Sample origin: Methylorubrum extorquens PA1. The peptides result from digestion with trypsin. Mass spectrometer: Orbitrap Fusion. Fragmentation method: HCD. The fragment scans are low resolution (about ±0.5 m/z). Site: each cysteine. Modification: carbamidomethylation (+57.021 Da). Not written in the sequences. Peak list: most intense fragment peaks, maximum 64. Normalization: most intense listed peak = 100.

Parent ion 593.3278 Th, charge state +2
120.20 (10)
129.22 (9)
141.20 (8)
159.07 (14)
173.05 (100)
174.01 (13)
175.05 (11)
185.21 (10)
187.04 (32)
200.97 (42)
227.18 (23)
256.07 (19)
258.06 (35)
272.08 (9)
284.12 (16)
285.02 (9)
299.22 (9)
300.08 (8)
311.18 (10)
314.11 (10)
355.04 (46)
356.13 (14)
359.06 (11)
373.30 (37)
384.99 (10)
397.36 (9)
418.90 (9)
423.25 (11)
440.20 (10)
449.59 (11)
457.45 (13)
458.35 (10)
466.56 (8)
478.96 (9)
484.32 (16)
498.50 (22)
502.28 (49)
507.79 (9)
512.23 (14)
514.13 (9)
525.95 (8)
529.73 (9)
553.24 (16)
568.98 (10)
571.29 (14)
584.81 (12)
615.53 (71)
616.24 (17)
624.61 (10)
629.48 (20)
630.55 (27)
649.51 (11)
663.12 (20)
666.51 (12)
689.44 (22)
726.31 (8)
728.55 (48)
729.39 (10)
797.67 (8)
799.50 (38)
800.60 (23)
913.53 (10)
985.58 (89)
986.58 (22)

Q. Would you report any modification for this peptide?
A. No modifications to list.

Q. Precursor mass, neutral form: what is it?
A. Computed: 1184.641 Da. Method: (m/z − 1.00728) × 2.

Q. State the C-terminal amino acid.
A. Arginine, written R.

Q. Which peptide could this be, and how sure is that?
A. {"SLGEALLEPTR": "99%"}

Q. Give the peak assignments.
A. {"a2": 173.05, "b2": 200.97, "b3": 258.06, "y3": 373.30, "b5-H2O": 440.20, "y4-H2O or y9-H2O++": 484.32, "y4": 502.28, "b6-H2O": 553.24, "b6": 571.29, "y5": 615.53, "b7-H2O": 666.51, "y6": 728.55, "y6 M+1": 729.39, "y7": 799.50, "y7 M+1": 800.60, "y9": 985.58, "y9 M+1": 986.58}

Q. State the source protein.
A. Phosphoribosylformylglycinamidine cyclo-ligase (purM, A0AAX3WL74), residues 222 to 232.

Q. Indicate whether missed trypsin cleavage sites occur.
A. Count: 0.

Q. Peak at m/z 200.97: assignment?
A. Ion: b2. m/z: 200.97. Corresponds to the first 2 residues (SL), charge 1+.